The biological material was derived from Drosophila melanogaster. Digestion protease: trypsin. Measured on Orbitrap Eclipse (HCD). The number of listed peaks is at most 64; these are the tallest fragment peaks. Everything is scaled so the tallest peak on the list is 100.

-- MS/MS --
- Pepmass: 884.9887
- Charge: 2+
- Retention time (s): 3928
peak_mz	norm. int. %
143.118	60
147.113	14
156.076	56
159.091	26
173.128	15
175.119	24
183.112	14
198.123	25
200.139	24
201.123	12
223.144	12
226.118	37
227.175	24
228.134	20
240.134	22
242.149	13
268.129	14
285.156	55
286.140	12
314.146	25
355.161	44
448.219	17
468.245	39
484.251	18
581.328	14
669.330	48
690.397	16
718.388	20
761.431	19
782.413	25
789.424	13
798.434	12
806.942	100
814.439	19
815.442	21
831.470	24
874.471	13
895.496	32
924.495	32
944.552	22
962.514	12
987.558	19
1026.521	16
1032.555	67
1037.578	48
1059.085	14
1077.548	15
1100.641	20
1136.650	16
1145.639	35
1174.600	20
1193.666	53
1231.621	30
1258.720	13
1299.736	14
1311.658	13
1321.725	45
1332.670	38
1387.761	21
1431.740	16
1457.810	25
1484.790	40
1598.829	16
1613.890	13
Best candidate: GVPQEIIHLIGQGISAH
Assignment confidence: confident
Not ruled out: none close
Molecular formula: C79H129N23O23
Precursor error: -0.2 ppm
Cleavages seen: 11 of 16
Observed mass: 1767.963 Da
Order not shown by the fragments: G1-V2, P3-Q4, G11-Q12, G13-I14, S15-A16
Fragment annotation:
mz,ion
156.08,y1
314.15,y3
484.25,y5
669.33,y7
782.41,y8
895.50,y9
1032.56,y10
1145.64,y11
1258.72,y12
1387.76,y13
806.94,y15^2+
874.47,b8
987.56,b9
1100.64,b10
1613.89,b16
355.16,internal-PQE
468.25,internal-PQEI
581.33,internal-PQEII
718.39,internal-PQEIIH